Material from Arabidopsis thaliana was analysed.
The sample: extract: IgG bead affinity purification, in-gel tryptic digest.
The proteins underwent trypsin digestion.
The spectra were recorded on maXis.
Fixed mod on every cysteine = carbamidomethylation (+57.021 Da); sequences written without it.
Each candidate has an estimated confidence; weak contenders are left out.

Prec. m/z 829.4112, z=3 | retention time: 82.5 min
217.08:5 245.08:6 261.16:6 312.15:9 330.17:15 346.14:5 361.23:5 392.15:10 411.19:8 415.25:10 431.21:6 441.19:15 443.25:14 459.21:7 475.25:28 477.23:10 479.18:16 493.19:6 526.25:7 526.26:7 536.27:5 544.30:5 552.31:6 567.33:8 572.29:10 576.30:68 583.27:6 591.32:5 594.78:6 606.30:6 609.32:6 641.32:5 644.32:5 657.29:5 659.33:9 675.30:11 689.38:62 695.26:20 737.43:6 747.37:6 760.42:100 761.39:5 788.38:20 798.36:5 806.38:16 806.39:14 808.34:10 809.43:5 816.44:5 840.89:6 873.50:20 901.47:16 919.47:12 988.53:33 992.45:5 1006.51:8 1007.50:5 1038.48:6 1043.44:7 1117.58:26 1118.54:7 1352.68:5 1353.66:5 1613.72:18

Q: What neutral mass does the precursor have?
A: 2485.212 Da, found by subtracting 1.00728 from the m/z and multiplying the difference by 3.

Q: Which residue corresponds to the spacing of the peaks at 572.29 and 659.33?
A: Delta = 87.04; match: serine (S) (residue mass 87.03).

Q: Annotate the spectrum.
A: 475.25 is y5, 576.30 is y6 +T, 689.38 is y7 +L, 760.42 is y8 +A, 873.50 is y9 +I, 988.53 is y10 +D, 1117.58 is y11 +E, 330.17 is b3 +LSE, 443.25 is b4 +I, 572.29 is b5 +E, 659.33 is b6 +S, 806.39 is b7 +F, 919.47 is b8 +L, 1006.51 is b9 +S, 1613.72 is b14, 312.15 is b3-H2O, 641.32 is b6-H2O, 788.38 is b7-H2O, 901.47 is b8-H2O, 415.25 is a4, 544.30 is a5, 261.16 is int(FL), 392.15 is int(FED), 459.21 is int(SEIE), 479.18 is int(SFED), 493.19 is int(ESFE)

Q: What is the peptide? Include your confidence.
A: {"LSEIESFLSESFEDIALTDAAAK": "confident, 99%"}